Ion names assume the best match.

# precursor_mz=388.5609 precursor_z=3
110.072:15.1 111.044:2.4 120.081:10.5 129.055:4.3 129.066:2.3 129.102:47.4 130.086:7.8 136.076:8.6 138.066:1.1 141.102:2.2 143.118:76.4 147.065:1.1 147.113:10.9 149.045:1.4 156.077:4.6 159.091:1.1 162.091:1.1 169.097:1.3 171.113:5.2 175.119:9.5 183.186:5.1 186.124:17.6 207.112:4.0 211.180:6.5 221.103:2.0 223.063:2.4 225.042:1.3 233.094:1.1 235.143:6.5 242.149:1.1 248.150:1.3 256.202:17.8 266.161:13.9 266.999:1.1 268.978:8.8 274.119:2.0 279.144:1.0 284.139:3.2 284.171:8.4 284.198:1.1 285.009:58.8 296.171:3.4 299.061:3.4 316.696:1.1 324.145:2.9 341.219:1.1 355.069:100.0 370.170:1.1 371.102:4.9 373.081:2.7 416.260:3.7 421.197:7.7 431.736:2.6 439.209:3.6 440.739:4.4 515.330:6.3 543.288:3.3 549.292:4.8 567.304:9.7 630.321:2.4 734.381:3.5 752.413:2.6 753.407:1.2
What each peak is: 110.072 [immonium H], 129.102 [y1-H2O], 130.086 [y1-NH3], 143.118 [a1], 147.113 [y1], 159.091 [immonium W], 171.113 [b1], 242.149 [IGA internal], 256.202 [a2], 266.161 [y2-H2O], 284.171 [y2], 284.198 [b2], 341.219 [b3], 421.197 [PWH internal], 440.739 [y8++], 549.292 [y4-H2O], 567.304 [y4], 752.413 [y6]
Match: [Carbamidomethyl]-IIGAGKPWHK
Posterior probability: 75%
Measured neutral mass: 1162.661 Da

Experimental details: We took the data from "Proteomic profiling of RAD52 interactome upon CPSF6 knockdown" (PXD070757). Taxon: Homo sapiens. Conditions of this sample: strain: HEK293T; material: cells; genotype: control shRNA; treatment: RAD52-FLAG bait; extract: anti-FLAG immunoprecipitation. Proteins were subjected to digestion with trypsin. Data were collected with HCD fragmentation on Q Exactive.